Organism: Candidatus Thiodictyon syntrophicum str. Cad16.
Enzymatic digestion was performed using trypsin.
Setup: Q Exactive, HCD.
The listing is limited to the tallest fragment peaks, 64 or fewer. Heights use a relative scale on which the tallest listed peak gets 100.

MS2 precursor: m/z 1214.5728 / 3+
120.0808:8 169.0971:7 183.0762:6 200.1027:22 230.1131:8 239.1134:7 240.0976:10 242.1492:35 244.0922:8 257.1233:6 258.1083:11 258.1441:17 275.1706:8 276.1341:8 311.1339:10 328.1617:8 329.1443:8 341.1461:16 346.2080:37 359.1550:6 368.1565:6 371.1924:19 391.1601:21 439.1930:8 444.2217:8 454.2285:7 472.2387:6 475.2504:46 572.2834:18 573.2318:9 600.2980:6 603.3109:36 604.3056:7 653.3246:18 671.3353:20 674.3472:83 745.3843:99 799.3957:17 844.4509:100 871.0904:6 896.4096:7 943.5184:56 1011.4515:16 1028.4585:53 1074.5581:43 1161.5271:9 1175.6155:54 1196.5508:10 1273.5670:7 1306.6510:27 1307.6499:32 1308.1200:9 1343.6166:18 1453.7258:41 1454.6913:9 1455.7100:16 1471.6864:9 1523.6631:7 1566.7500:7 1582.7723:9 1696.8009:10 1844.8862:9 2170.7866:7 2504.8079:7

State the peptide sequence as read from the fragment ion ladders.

For precursor m/z 1214.5728 and charge 3+: neutral mass 3640.697 Da.

y ions: C-terminus first, starting mass water plus a proton (19.018):
y2 275.1706: +256.1528 = a mass that would fit K + Q
y3 346.2080: +71.0374 = A
y4 475.2504: +129.0424 = E
y5 603.3109: +128.0605 = Q
y6 674.3472: +71.0363 = A
y7 745.3843: +71.0371 = A
y8 844.4509: +99.0666 = V
y9 943.5184: +99.0675 = V
y10 1074.5581: +131.0397 = M
y11 1175.6155: +101.0574 = T
y12 1306.6510: +131.0355 = M
y13 1453.7258: +147.0748 = F
y14 1582.7723: +129.0465 = E
y15 1696.8009: +114.0286 = N
Taking the last y ion from MH+ leaves 1944.90 = residues left unassigned

Reading the b ions from the N-terminus, with a proton (1.007) as the start:
b2 242.1492: +241.1419 = a mass that would fit L/I + Q
b3 371.1924: +129.0432 = E
b4 472.2387: +101.0463 = T
b5 600.2980: +128.0593 = Q
b6 671.3353: +71.0373 = A
b7 799.3957: +128.0604 = Q
b9 1028.4585: +229.0628 = a mass that would fit D + N
b11 1196.5508: +168.0923 = a mass that would fit A + P
b12 1343.6166: +147.0658 = F
b13 1471.6864: +128.0698 = Q

From b 1471.6864, y 1696.8009 and the neutral mass: 474.22 = residues left unassigned

From these steps alone: [gap 241.1419]ETQAQ[gap 229.0628][gap 168.0923]FQ[gap 474.22]NEFMTMVVAAQEA[gap 256.1528].

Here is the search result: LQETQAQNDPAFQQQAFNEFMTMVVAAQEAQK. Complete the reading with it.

The gap of 241.1419 is LQ, calculated 241.143.
The gap of 229.0628 is ND, calculated 229.070.
The gap of 168.0923 is PA, calculated 168.090.
The gap of 474.22 is QQAF, calculated 474.223.
The gap of 256.1528 is QK, calculated 256.154.
Peptide mass: 3640.693 Da (calculated).

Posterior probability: 0.99
Assignments: 844.4509 [y8], 745.3843 [y7], 674.3472 [y6], 943.5184 [y9], 1175.6155 [y11], 1028.4585 [b9], 475.2504 [y4], 1074.5581 [y10], 1453.7258 [y13], 346.2080 [y3], 603.3109 [y5], 242.1492 [b2], 1307.6499 [y12 isotope], 1306.6510 [y12], 200.1027 [internal QA], 391.1601 [internal FNE], 671.3353 [b6], 371.1924 [b3], 653.3246 [b6-H2O], 572.2834 [internal PAFQQ], 1343.6166 [b12], 258.1441 [y2-NH3], 799.3957 [b7], 341.1461 [internal QET-H2O], 258.1083 [internal QE], 240.0976 [internal QE-H2O], 311.1339 [internal AQE-H2O], 1196.5508 [b11], 1696.8009 [y15], 1582.7723 [y14], 1471.6864 [b13], 275.1706 [y2], 276.1341 [internal FQ], 120.0808 [Imm-F], 230.1131 [internal TQ], 328.1617 [internal QAQ], 329.1443 [internal AQE], 244.0922 [internal NE], 444.2217 [internal PAFQ], 169.0971 [internal PA], 896.4096 [b8-NH3], 454.2285 [b4-H2O], 600.2980 [b5], 472.2387 [b4], 257.1233 [internal QQ], 359.1550 [internal QET]